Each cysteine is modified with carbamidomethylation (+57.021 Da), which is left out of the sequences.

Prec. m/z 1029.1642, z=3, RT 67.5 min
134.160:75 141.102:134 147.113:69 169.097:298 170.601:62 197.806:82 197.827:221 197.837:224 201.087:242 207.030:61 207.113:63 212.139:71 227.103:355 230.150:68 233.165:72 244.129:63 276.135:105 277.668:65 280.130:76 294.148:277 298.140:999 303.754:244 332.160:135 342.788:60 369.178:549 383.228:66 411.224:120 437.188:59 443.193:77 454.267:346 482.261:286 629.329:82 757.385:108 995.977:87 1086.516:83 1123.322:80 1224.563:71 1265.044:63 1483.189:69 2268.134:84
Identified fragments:
y1 147.113
y2 294.148
y9 1086.516
b2 169.097
b3 298.140
b4 369.178
b5 482.261
b6 629.329
b7 757.385
y2-64 230.150
b3-18 280.130
a2 141.102
a5 454.267
internal EA 201.087
internal PE 227.103
internal FQ 276.135
internal PSF 332.160
internal PEAL 411.224
Putative IDs:
  APEALFQPSFLGMESSGIHETTFNSIM(ox)K, probability 0.90
Chemical formula: C137H209N33O44S2
Precursor mass error: +4.4 ppm
Matched intensity: 68%
Bonds covered: 9 of 27
Precursor neutral mass: 3084.471 Da
Stretches of unproven order: A1-P2, P8-H19, E20-I26

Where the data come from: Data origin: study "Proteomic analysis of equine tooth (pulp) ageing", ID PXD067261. Species of origin: Equus caballus. Experimental condition: material: dental pulp of cheek tooth; extract: guanidine hydrochloride extract. Enzyme used for proteolysis: trypsin. The peptides were measured on Q Exactive HF.